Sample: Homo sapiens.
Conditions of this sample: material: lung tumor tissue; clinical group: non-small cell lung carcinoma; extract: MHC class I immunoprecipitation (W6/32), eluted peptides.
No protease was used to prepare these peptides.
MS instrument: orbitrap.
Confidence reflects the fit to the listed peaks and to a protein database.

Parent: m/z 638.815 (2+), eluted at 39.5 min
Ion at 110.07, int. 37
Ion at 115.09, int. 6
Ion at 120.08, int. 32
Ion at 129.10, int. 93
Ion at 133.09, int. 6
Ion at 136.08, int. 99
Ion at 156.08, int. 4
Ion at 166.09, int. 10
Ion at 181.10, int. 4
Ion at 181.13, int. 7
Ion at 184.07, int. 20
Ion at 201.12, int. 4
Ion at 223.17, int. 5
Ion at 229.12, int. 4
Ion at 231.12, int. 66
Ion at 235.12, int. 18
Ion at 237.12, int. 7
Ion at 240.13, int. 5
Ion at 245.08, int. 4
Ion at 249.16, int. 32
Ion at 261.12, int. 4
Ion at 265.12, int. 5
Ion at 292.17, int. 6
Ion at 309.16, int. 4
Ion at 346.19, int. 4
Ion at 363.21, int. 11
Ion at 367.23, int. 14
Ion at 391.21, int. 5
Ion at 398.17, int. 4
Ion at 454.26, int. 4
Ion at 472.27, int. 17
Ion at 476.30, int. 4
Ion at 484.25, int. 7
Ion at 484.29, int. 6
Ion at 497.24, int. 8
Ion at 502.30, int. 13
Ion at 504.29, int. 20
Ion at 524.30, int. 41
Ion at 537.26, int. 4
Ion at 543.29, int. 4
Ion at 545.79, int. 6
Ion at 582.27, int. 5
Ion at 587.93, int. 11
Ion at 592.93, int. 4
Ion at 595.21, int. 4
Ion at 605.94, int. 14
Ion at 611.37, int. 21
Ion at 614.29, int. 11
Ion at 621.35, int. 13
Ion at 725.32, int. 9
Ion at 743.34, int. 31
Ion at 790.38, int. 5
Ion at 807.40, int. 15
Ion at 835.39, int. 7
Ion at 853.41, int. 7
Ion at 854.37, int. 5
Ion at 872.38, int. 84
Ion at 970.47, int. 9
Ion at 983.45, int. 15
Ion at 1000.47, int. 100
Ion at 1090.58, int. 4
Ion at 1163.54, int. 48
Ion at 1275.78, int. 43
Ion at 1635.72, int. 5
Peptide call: IYKEEREYF
Match confidence: 99%
Also possible: none in contention
Mods: none
Molecular formula: C60H85N13O18
Backbone bonds with an ion: 6 of 8
From protein: Sorting nexin-7 (SNX7, Q9UNH6)
Position in protein: 210-218
Measured neutral mass: 1275.615 Da
Fragment assignments:
y7: 1000.47
immonium Y: 136.08
y6: 872.38
y8: 1163.54
immonium F: 120.08
a2: 249.16
y5: 743.34
y7-NH3: 983.45
y4: 614.29
y1: 166.09
int YK: 292.17
y6-H2O: 854.37
y8^2+: 582.27
int KEER: 543.29